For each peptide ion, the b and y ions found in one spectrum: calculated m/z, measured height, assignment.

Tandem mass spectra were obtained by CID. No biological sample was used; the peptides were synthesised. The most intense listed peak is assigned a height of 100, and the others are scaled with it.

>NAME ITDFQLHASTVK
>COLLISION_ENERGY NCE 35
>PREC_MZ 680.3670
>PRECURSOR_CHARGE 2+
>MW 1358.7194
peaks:
215.139 ... 3 b2 / 246.181 ... 4 y2 / 330.166 ... 8 b3 / 347.229 ... 10 y3
378.224 ... 1 y7^2+ / 428.222 ... 32 b7^2+ / 434.261 ... 13 y4 / 442.253 ... 5 y8^2+
477.234 ... 6 b4 / 505.298 ... 23 y5 / 507.256 ... 8 b9^2+ / 515.788 ... 23 y9^2+
557.780 ... 14 b10^2+ / 573.301 ... 40 y10^2+ / 605.293 ... 18 b5 / 607.314 ... 10 b11^2+
623.825 ... 54 y11^2+ / 642.357 ... 38 y6 / 718.377 ... 15 b6 / 755.441 ... 34 y7
855.436 ... 27 b7 / 883.500 ... 20 y8 / 926.473 ... 100 b8 / 1013.505 ... 11 b9
1030.568 ... 11 y9 / 1114.553 ... 8 b10 / 1145.595 ... 22 y10 / 1213.621 ... 18 b11
1246.643 ... 3 y11

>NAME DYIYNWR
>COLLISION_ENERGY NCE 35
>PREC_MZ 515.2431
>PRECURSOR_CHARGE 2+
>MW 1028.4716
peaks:
175.119 ... 1 y1 / 279.098 ... 44 b2 / 319.656 ... 1 y4^2+ / 361.198 ... 6 y2
376.198 ... 9 y5^2+ / 392.182 ... 35 b3 / 457.730 ... 2 y6^2+ / 475.241 ... 17 y3
555.245 ... 6 b4 / 638.305 ... 100 y4 / 669.288 ... 3 b5 / 751.389 ... 71 y5
855.367 ... 1 b6 / 914.452 ... 1 y6

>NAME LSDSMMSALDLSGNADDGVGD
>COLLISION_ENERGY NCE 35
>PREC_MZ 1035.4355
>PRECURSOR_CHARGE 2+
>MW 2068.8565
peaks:
290.135 ... 1 y3 / 316.150 ... 1 b3 / 347.156 ... 1 y4 / 403.182 ... 2 b4
462.183 ... 2 y5 / 534.223 ... 5 b5 / 577.210 ... 5 y6 / 648.247 ... 10 y7
665.263 ... 13 b6 / 752.295 ... 8 b7 / 762.290 ... 10 y8 / 819.312 ... 49 y9
823.332 ... 20 b8 / 906.344 ... 100 y10 / 936.417 ... 62 b9 / 1019.428 ... 28 y11
1051.443 ... 17 b10 / 1134.455 ... 82 y12 / 1164.527 ... 87 b11 / 1247.539 ... 25 y13
1251.560 ... 44 b12 / 1308.581 ... 10 b13 / 1318.576 ... 15 y14 / 1405.608 ... 27 y15
1422.624 ... 11 b14 / 1493.661 ... 11 b15 / 1536.648 ... 12 y16 / 1608.688 ... 7 b16
1667.689 ... 2 y17 / 1723.715 ... 6 b17 / 1754.721 ... 1 y18 / 1780.736 ... 8 b18
1869.748 ... 1 y19 / 1879.805 ... 1 b19

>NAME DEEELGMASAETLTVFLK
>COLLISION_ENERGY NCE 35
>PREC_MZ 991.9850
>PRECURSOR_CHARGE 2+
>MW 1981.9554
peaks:
374.119 ... 4 b3 / 407.265 ... 51 y3 / 503.162 ... 9 b4 / 506.334 ... 21 y4
511.300 ... 2 y9^2+ / 607.381 ... 49 y5 / 616.246 ... 24 b5 / 673.268 ... 12 b6
684.366 ... 3 y13^2+ / 720.465 ... 18 y6 / 804.308 ... 52 b7 / 805.429 ... 22 y15^2+
821.513 ... 38 y7 / 869.950 ... 4 y16^2+ / 875.345 ... 93 b8 / 934.471 ... 3 y17^2+
950.556 ... 53 y8 / 962.377 ... 34 b9 / 1021.593 ... 46 y9 / 1033.414 ... 11 b10
1108.625 ... 100 y10 / 1162.457 ... 23 b11 / 1179.662 ... 90 y11 / 1263.505 ... 21 b12
1310.702 ... 20 y12 / 1367.724 ... 62 y13 / 1376.589 ... 29 b13 / 1477.636 ... 17 b14
1480.808 ... 27 y14 / 1576.705 ... 30 b15 / 1609.851 ... 7 y15 / 1723.773 ... 15 b16
1738.893 ... 2 y16 / 1836.857 ... 12 b17

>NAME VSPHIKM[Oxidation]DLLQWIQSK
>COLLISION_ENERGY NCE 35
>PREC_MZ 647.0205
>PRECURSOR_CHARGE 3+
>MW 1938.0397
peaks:
187.108 ... 2 b2 / 211.113 ... 2 b4^2+ / 234.145 ... 8 y2 / 238.147 ... 1 y4^2+
284.160 ... 5 b3 / 331.187 ... 4 y5^2+ / 362.203 ... 16 y3 / 395.216 ... 11 y6^2+
405.221 ... 4 b7^2+ / 421.219 ... 74 b4 / 451.758 ... 10 y7^2+ / 462.734 ... 10 b8^2+
475.287 ... 37 y4 / 508.300 ... 9 y8^2+ / 519.276 ... 38 b9^2+ / 534.303 ... 36 b5
565.814 ... 10 y9^2+ / 575.818 ... 77 b10^2+ / 639.847 ... 44 b11^2+ / 661.367 ... 78 y5
662.398 ... 35 b6 / 703.379 ... 21 y11^2+ / 732.887 ... 26 b12^2+ / 759.921 ... 15 y12^2+
789.425 ... 91 y6 / 789.429 ... 91 b13^2+ / 809.434 ... 6 b7 / 828.451 ... 28 y13^2+
853.458 ... 32 b14^2+ / 876.977 ... 100 y14^2+ / 896.974 ... 12 b15^2+ / 902.509 ... 45 y7
920.493 ... 16 y15^2+ / 924.461 ... 6 b8 / 1015.594 ... 10 y8 / 1037.545 ... 6 b9
1130.620 ... 3 y9 / 1150.629 ... 6 b10 / 1277.656 ... 1 y10 / 1278.688 ... 1 b11
1405.751 ... 1 y11 / 1464.767 ... 1 b12 / 1518.835 ... 1 y12

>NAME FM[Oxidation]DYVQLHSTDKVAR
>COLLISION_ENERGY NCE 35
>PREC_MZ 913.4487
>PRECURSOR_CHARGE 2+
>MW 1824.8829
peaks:
295.111 ... 1 b2 / 345.224 ... 4 y3 / 410.138 ... 6 b3 / 457.246 ... 1 y8^2+
473.319 ... 57 y4 / 569.255 ... 5 b9^2+ / 573.201 ... 8 b4 / 577.817 ... 3 y10^2+
588.346 ... 7 y5 / 627.352 ... 8 y11^2+ / 672.270 ... 8 b5 / 677.293 ... 1 b11^2+
689.394 ... 14 y6 / 708.883 ... 100 y12^2+ / 741.340 ... 6 b12^2+ / 766.397 ... 35 y13^2+
776.426 ... 48 y7 / 790.874 ... 3 b13^2+ / 800.328 ... 8 b6 / 826.393 ... 5 b14^2+
839.914 ... 10 y14^2+ / 1026.569 ... 37 y9 / 1050.471 ... 22 b8 / 1137.503 ... 13 b9
1154.628 ... 43 y10 / 1238.551 ... 3 b10 / 1253.696 ... 17 y11 / 1353.578 ... 28 b11
1416.759 ... 3 y12 / 1481.673 ... 3 b12 / 1531.786 ... 5 y13 / 1580.741 ... 2 b13
1651.778 ... 6 b14 / 1678.822 ... 1 y14

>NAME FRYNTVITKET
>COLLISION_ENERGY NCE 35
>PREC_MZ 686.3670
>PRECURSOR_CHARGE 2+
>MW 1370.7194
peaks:
249.108 ... 1 y2 / 296.171 ... 1 y5^2+ / 304.177 ... 1 b2 / 377.203 ... 6 y3
391.203 ... 1 b6^2+ / 396.229 ... 1 y7^2+ / 447.745 ... 1 b7^2+ / 453.251 ... 1 y8^2+
467.240 ... 1 b3 / 478.251 ... 12 y4 / 498.269 ... 2 b8^2+ / 534.782 ... 1 y9^2+
562.317 ... 4 b9^2+ / 581.283 ... 2 b4 / 591.335 ... 6 y5 / 612.833 ... 6 y10^2+
626.838 ... 100 b10^2+ / 690.403 ... 1 y6 / 781.399 ... 16 b6 / 791.451 ... 1 y7
894.483 ... 52 b7 / 905.494 ... 1 y8 / 995.531 ... 27 b8 / 1068.557 ... 2 y9
1123.626 ... 14 b9

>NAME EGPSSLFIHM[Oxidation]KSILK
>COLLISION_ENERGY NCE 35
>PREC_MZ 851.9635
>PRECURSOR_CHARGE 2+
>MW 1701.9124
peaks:
260.197 ... 14 y2 / 284.124 ... 4 b3 / 371.156 ... 4 b4 / 373.281 ... 7 y3
458.188 ... 4 b5 / 460.313 ... 19 y4 / 484.745 ... 2 b9^2+ / 493.297 ... 3 y8^2+
558.263 ... 14 b10^2+ / 571.272 ... 12 b6 / 588.408 ... 19 y5 / 622.311 ... 13 b11^2+
623.373 ... 13 y10^2+ / 665.827 ... 9 b12^2+ / 710.405 ... 5 y12^2+ / 718.341 ... 13 b7
722.369 ... 21 b13^2+ / 735.443 ... 32 y6 / 758.931 ... 51 y13^2+ / 778.911 ... 61 b14^2+
787.442 ... 100 y14^2+ / 831.425 ... 21 b8 / 872.502 ... 54 y7 / 968.484 ... 22 b9
985.586 ... 38 y8 / 1115.519 ... 15 b10 / 1132.655 ... 39 y9 / 1243.614 ... 7 b11
1245.739 ... 13 y10 / 1330.646 ... 6 b12 / 1332.771 ... 5 y11 / 1419.803 ... 3 y12
1443.730 ... 16 b13 / 1556.814 ... 10 b14 / 1573.877 ... 3 y14

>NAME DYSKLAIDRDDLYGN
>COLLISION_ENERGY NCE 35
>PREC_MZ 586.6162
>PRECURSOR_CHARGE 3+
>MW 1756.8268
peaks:
190.082 ... 8 y2 / 279.098 ... 3 b2 / 304.158 ... 1 b5^2+ / 339.676 ... 1 b6^2+
353.146 ... 12 y3 / 366.130 ... 1 b3 / 396.219 ... 1 b7^2+ / 426.696 ... 1 y7^2+
453.732 ... 1 b8^2+ / 466.230 ... 2 y4 / 484.209 ... 1 y8^2+ / 494.225 ... 1 b4
531.783 ... 3 b9^2+ / 540.751 ... 2 y9^2+ / 576.270 ... 1 y10^2+ / 581.257 ... 1 y5
589.296 ... 1 b10^2+ / 607.309 ... 1 b5 / 632.812 ... 1 y11^2+ / 646.810 ... 5 b11^2+
678.346 ... 1 b6 / 696.284 ... 1 y6 / 703.352 ... 43 b12^2+ / 740.376 ... 17 y13^2+
784.883 ... 93 b13^2+ / 791.430 ... 1 b7 / 813.394 ... 100 b14^2+ / 821.907 ... 1 y14^2+
852.385 ... 1 y7 / 906.457 ... 1 b8 / 967.412 ... 1 y8 / 1062.558 ... 1 b9
1080.496 ... 1 y9 / 1151.533 ... 1 y10 / 1177.585 ... 1 b10 / 1292.612 ... 1 b11

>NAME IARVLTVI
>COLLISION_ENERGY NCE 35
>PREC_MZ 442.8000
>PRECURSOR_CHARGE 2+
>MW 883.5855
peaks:
132.102 ... 13 y1 / 185.128 ... 6 b2 / 231.170 ... 38 y2 / 277.195 ... 1 b5^2+
327.719 ... 5 b6^2+ / 332.218 ... 30 y3 / 341.230 ... 11 b3 / 350.739 ... 1 y6^2+
377.253 ... 52 b7^2+ / 386.258 ... 35 y7^2+ / 544.370 ... 4 y5 / 553.382 ... 54 b5
654.430 ... 68 b6 / 700.472 ... 11 y6 / 753.498 ... 100 b7 / 771.509 ... 9 y7